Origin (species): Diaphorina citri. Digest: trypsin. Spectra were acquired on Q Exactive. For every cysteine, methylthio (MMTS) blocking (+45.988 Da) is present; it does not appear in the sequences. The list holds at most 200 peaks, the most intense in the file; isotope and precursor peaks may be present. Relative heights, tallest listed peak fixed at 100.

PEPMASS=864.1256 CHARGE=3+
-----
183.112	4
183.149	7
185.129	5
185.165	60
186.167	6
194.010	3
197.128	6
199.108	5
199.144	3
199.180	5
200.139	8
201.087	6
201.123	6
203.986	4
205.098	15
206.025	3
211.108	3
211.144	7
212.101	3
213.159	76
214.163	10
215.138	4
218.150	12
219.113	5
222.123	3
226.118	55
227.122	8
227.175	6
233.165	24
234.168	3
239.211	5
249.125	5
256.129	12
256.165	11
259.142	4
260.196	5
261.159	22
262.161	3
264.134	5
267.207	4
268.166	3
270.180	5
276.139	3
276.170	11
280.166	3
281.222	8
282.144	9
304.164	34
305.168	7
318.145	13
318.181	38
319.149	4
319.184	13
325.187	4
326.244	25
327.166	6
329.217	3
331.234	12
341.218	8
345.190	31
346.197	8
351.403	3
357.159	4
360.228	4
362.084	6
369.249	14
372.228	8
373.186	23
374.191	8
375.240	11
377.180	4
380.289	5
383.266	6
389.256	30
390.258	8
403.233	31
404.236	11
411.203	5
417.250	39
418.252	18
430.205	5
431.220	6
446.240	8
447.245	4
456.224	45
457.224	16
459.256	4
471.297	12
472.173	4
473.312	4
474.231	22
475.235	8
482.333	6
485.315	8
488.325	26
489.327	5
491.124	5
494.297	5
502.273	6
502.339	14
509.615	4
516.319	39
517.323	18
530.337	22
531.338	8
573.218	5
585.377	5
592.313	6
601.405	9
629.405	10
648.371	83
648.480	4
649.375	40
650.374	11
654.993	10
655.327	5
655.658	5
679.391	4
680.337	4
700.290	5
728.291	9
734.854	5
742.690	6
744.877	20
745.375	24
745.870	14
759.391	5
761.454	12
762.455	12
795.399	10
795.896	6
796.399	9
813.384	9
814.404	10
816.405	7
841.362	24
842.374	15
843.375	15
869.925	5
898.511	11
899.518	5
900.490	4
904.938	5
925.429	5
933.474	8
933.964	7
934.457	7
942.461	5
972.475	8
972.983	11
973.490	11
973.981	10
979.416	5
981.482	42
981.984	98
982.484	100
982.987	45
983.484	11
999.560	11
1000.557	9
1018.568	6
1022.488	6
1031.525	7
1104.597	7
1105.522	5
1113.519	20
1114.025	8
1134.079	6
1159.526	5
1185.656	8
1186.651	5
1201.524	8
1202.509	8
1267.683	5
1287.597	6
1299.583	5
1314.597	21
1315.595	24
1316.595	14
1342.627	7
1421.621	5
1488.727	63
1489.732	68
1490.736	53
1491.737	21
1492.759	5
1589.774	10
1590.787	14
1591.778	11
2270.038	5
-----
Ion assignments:
  218.150 y2
  331.234 y3
  494.297 y4
  648.371 y6
  761.454 y7
  898.511 y8
  999.560 y9
  1185.656 y11
  1488.727 y14
  744.877 y14^2
  1589.774 y15
  795.399 y15^2
  981.482 y19^2
  213.159 b2
  326.244 b3
  473.312 b4
  530.337 b5
  629.405 b6
  200.139 y2-H2O
  201.123 y2-NH3
  972.475 y19-H2O^2
  972.983 y19-NH3^2
  1022.488 y20-NH3^2
  185.165 a2
  502.339 a5
  601.405 a6
  226.118 internal PGA
  256.129 internal TPG
  268.166 internal LPG
  304.164 internal FGV
  318.145 internal PGY
  318.181 internal IFG
  325.187 internal VPGA
  373.186 internal PGAF
  377.180 internal GAFT
  417.250 internal IFGV
  474.231 internal PGAFT
  186.167 a2 M+1
  214.163 b2 M+1
  227.122 internal PGA M+1
  305.168 internal FGV M+1
  319.149 internal PGY M+1
  319.184 internal IFG M+1
  374.191 internal PGAF M+1
  418.252 internal IFGV M+1
  475.235 internal PGAFT M+1
  531.338 b5 M+1
  649.375 y6 M+1
  650.374 y6 M+2
  745.375 y14^2 M+1
  745.870 y14^2 M+2
  795.896 y15^2 M+1
  796.399 y15^2 M+2
  899.518 y8 M+1
  973.490 y19-NH3^2 M+1
  981.984 y19^2 M+1
  982.484 y19^2 M+2
  982.987 y19^2 M+3
  1000.557 y9 M+1
  1186.651 y11 M+1
  1489.732 y14 M+1
  1490.736 y14 M+2
  1491.737 y14 M+3
  1590.787 y15 M+1
  1591.778 y15 M+2
Top candidate: VIIFGVPGAFTPGCSVTHLPGYLAK, probability 99%
Molecular formula: C122H188N28O30S2
Precursor mass error: +2.4 ppm
Matched intensity: 57%
Cleavages seen: 15 of 24
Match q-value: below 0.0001
Source protein: Peroxiredoxin-5 (LOC103507956, A0A1S3CZ07)
Position in protein: 52-76
Protein's organism: Diaphorina citri
Precursor neutral mass: 2589.355 Da
Residues whose order the peaks leave open: V1-I2, P7-F10, P12-C14, S15-V16, P20-G21, A24-K25